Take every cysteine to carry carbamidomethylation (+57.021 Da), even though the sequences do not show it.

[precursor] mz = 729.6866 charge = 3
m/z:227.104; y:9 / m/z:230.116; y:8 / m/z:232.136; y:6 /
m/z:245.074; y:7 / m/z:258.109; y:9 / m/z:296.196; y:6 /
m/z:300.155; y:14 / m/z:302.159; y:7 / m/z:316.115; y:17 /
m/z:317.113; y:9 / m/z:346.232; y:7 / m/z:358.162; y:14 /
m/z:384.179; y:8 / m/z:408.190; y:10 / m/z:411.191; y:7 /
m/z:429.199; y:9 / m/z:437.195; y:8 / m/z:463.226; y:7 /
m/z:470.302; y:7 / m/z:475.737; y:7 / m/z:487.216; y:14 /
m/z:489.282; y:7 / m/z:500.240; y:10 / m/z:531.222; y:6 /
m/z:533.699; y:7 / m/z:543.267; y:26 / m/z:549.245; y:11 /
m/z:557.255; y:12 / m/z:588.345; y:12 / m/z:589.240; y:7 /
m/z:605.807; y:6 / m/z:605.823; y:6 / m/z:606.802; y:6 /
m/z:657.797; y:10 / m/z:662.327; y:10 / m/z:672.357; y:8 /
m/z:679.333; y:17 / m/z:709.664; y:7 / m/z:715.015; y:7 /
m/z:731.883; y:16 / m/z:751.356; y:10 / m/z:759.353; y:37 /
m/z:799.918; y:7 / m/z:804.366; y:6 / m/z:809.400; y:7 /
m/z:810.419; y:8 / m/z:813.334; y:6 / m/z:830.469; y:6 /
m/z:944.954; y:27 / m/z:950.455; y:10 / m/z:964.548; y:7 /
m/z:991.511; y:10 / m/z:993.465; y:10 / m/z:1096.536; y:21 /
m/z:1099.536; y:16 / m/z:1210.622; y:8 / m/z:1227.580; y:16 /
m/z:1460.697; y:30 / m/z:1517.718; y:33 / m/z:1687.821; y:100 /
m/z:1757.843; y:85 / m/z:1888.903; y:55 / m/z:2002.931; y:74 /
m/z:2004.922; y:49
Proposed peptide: ALDEAGICFLFAQAHHGAMK - near certain, 99%
Formula: C97H147N27O27S2; Intensity explained: 42%; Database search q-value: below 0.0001; Species: Caulobacter vibrioides; Measured neutral mass: 2186.038 Da; Residues whose order the peaks leave open: A1-L2, L10-F11, A12-Q13, A14-H15, H16-K20
Peaks accounted for: 543.267 = y5 | 751.356 = y7 | 950.455 = y9 | 475.737 = y9(2+) | 1210.622 = y11 | 605.807 = y11(2+) | 679.333 = y12(2+) | 1517.718 = y13 | 759.353 = y13(2+) | 1687.821 = y15 | 2002.931 = y18 | 300.155 = b3 | 429.199 = b4 | 500.240 = b5 | 557.255 = b6 | 993.465 = y18-NH3(2+) | 411.191 = b4-H2O | 258.109 = int. EAG | 316.115 = int. DEA | 358.162 = int. LDE

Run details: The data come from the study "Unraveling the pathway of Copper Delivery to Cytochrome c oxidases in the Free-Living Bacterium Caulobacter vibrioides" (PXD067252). Species: Caulobacter vibrioides NA1000. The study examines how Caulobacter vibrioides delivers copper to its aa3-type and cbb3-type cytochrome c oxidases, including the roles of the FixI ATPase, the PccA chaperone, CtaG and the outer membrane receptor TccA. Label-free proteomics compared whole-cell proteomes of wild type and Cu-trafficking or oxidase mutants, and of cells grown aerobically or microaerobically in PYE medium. Conditions of this sample: strain: NA1000; material: whole cells. Protease used: trypsin. The measurements were made on timsTOF Pro.